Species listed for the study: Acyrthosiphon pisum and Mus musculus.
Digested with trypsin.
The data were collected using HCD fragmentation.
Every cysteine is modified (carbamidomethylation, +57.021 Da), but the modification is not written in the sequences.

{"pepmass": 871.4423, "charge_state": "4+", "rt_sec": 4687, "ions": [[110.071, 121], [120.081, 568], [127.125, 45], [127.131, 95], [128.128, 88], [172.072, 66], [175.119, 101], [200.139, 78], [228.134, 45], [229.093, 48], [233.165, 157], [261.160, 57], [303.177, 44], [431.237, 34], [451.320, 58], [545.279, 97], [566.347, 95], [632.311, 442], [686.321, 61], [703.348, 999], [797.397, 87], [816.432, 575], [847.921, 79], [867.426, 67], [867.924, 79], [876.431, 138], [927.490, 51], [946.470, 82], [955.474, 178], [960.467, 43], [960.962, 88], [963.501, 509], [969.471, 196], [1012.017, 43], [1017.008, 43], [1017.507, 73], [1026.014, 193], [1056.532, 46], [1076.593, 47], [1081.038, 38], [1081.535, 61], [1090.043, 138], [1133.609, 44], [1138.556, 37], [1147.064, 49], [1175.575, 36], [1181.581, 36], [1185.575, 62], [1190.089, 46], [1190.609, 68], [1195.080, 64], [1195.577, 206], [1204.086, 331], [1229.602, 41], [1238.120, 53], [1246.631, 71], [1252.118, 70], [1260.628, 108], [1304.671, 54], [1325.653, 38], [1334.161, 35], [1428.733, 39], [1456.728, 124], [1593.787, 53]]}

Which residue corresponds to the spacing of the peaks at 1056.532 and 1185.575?
Delta = 129.043; match: glutamate (E) (residue mass 129.043).

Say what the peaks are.
175.119 → y1
303.177 → y2
431.237 → y3
545.279 → y4
632.311 → y5
703.348 → y6
816.432 → y7
963.501 → y8
1076.593 → y9
1133.609 → y10
1304.671 → y12
228.134 → b2
927.490 → b8
1056.532 → b9
1185.575 → b10
1456.728 → b13
1593.787 → b14
797.397 → b14^2+
847.921 → b15^2+
876.431 → b16^2+
969.471 → b17^2+
1026.014 → b18^2+
1090.043 → b19^2+
1147.064 → b20^2+
1175.575 → b21^2+
1204.086 → b22^2+
1260.628 → b23^2+
1334.161 → b24^2+
686.321 → y6-17
946.470 → y8-17
867.426 → b16-18^2+
867.924 → b16-17^2+
960.467 → b17-18^2+
960.962 → b17-17^2+
1017.008 → b18-18^2+
1017.507 → b18-17^2+
1081.038 → b19-18^2+
1081.535 → b19-17^2+
1138.556 → b20-17^2+
1195.080 → b22-18^2+
1195.577 → b22-17^2+
1252.118 → b23-17^2+
200.139 → a2
1428.733 → a13
172.072 → internal-NG
229.093 → internal-NGG
233.165 → internal-LF-28
261.160 → internal-LF
110.071 → immonium H
120.081 → immonium F

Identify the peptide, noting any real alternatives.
{"QVVSRDLEEETGLHTGWIQNGGLFIASNQQR": "99%"}

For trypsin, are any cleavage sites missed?
Cleavage did not occur after R5; the total is 1.

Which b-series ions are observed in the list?
b2, b8, b9, b10, b13, b14, b15, b16, b17, b18, b19, b20, b21, b22, b23 and b24.